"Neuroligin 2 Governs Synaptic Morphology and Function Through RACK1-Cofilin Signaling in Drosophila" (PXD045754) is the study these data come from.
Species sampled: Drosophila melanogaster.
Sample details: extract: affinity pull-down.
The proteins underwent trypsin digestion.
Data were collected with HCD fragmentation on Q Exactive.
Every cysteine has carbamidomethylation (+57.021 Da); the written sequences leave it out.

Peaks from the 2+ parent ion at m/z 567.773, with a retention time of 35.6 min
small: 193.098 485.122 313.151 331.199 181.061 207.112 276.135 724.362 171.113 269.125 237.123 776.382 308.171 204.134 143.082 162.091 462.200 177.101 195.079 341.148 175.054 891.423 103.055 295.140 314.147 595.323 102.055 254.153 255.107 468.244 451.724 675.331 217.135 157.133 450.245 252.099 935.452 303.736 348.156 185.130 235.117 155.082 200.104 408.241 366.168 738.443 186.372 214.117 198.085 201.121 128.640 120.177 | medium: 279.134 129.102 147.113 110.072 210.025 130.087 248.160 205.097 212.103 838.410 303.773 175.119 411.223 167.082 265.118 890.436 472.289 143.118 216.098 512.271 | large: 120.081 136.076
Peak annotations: [(147.113, "y(1)"), (248.160, "y(2)"), (411.223, "y(3)"), (512.271, "y(4)"), (675.331, "y(5)"), (776.382, "y(6)"), (129.102, "y(1)-H2O"), (130.087, "y(1)-NH3"), (217.135, "a(2)"), (295.140, "internal PNT-H2O"), (313.151, "internal PNT"), (348.156, "internal TYT-H2O"), (366.168, "internal TYT"), (120.081, "imm(F)"), (136.076, "imm(Y)")]
Best candidate: FPNTYTYTK
Confidence: 90%
Close rivals: none close
Formula: C54H75N11O16; Theoretical neutral mass: 1133.5393 Da; Explained intensity: 41%; Residues whose order the peaks leave open: F1-N3